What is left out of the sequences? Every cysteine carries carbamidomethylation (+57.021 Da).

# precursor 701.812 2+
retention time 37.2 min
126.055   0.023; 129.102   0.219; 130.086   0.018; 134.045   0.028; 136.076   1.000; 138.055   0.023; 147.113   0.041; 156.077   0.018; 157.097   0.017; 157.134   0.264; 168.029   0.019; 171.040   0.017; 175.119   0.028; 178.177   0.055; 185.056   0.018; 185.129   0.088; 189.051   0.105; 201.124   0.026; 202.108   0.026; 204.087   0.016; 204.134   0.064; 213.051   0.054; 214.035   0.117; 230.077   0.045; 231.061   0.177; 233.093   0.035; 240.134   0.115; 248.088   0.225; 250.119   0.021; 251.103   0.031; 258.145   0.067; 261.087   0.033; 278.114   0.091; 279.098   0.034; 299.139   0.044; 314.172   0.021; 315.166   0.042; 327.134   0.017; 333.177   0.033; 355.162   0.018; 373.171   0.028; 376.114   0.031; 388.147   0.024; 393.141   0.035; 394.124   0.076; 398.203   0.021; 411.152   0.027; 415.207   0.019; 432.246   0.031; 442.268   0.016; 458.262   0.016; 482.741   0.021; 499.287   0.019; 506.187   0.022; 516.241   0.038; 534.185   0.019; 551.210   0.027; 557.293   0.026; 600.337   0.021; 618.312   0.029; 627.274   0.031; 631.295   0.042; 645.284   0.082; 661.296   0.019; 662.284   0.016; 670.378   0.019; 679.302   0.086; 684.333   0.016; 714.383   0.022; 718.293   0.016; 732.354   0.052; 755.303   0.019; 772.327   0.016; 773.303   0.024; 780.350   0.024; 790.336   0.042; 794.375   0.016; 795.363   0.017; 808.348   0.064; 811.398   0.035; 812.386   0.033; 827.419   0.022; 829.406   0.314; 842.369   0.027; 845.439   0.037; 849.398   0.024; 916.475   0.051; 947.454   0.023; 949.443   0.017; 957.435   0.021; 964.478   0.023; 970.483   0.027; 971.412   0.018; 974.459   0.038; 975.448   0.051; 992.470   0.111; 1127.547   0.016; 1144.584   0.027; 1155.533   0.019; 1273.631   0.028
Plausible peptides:
  AIEKGTNDYYND, 99%
Calculated monoisotopic mass: 1401.6048 Da | Explained intensity: 58% | Bond coverage: 10 of 11 | Neutral mass: 1401.609 Da | Residues the ladder does not order: A1-I2
Fragment matches:
134.045 y1
248.088 y2
411.152 y3
185.129 b2
314.172 b3
442.268 b4
499.287 b5
600.337 b6
714.383 b7
829.406 b8
415.207 b8++
992.470 b9
1155.533 b10
230.077 y2-H2O
231.061 y2-NH3
393.141 y3-H2O
394.124 y3-NH3
811.398 b8-H2O
812.386 b8-NH3
974.459 b9-H2O
975.448 b9-NH3
157.134 a2
964.478 a9
240.134 internal EK-H2O
250.119 internal YN-CO
251.103 internal DY-CO
258.145 internal EK
278.114 internal YN
279.098 internal DY
299.139 internal YY-CO
315.166 internal EKG
327.134 internal YY
388.147 internal GTND
136.076 imm(Y)

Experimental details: Proteins were digested with trypsin. Fragment spectra were generated by HCD and measured on Orbitrap Fusion Lumos.